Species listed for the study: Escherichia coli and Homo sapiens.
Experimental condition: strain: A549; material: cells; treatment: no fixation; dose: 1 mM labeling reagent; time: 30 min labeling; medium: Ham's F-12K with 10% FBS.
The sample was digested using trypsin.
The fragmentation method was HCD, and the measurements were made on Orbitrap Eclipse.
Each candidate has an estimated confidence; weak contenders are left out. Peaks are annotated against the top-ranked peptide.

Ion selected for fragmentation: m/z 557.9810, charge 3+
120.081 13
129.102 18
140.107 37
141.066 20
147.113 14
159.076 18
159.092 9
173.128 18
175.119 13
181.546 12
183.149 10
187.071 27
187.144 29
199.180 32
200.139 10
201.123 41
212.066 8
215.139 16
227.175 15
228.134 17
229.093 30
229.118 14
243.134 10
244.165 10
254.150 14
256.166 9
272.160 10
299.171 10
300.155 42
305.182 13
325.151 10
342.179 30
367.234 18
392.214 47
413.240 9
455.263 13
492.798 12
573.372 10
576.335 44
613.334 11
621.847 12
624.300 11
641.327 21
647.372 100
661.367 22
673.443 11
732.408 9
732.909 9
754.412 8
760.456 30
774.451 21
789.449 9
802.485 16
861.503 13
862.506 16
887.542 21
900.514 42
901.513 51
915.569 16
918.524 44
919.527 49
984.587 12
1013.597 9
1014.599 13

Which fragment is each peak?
{"y1-H2O": 129.102, "y1": 147.113, "a2": 159.076, "b2": 187.071, "int TI-CO": 187.144, "int LI-CO": 199.180, "int IN-CO": 200.139, "int DL-CO": 201.123, "int TI": 215.139, "int LI": 227.175, "int IN": 228.134, "int NN": 229.093, "int DL": 229.118, "int AK[+56.0262]": 256.166, "a3": 272.160, "b3": 300.155, "y3": 305.182, "int INN": 342.179, "y4": 392.214, "b4": 413.240, "int LINN": 455.263, "y5": 576.335, "a6": 613.334, "b6-NH3": 624.300, "b6": 641.327, "y6": 647.372, "b7": 754.412, "y7": 760.456, "y8": 861.503, "y9-H2O": 900.514, "y9": 918.524, "y9 13C": 919.527, "y10-H2O": 1013.597}

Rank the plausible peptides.
ADLINNLGTIAK[+56.0262]SGTK (high)

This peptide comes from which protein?
Heat shock protein HSP 90-alpha A2 (HSP90AA2P, Q14568, Homo sapiens), residues 101 to 116 (shared; other genes: 2).

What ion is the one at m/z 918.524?
Ion y9 is the peak at m/z 918.524: the last 9 residues (GTIAKSGTK), charge 1+.

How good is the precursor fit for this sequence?
The calculated m/z equals 557.9807; accordingly, the error equals +0.5 ppm.